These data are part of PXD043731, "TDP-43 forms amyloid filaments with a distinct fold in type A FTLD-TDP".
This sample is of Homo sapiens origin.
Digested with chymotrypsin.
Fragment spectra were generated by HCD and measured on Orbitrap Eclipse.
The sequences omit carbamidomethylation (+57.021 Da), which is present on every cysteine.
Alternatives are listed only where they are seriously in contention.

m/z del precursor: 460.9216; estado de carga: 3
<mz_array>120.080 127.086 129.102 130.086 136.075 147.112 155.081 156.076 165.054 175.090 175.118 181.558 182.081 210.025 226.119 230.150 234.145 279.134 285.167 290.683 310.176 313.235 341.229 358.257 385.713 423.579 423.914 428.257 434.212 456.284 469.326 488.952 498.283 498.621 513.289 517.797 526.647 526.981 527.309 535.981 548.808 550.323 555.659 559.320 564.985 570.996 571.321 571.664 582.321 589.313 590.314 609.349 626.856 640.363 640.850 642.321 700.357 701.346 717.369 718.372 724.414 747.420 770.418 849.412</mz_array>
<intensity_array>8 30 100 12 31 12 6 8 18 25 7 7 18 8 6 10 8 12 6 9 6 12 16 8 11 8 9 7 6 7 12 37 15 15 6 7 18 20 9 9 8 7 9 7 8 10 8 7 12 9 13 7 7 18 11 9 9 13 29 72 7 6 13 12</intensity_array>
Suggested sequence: RAIKEGDLSTKY - high
PTMs: none
Formula: C60H101N17O20
Monoisotopic mass: 1379.7409 Da
Explained intensity: 15%
Source protein: Protein-glutamine gamma-glutamyltransferase 2 (TGM2, P21980)
Organism: Homo sapiens
Neutral mass: 1379.743 Da
Peptide ends: one end was not made by the enzyme
Order not fixed by the main ion series: R1-I3, E5-D7, L8-T10
Ion assignments:
y(1) +Y: 182.081
y(2) +K: 310.176
b(3) +RAI: 341.229
b(4) +K: 469.326
b(7) +EGD: 770.418
b(7)(2+): 385.713
b(5)-H2O(2+): 290.683
a(3): 313.235
imm(Y): 136.075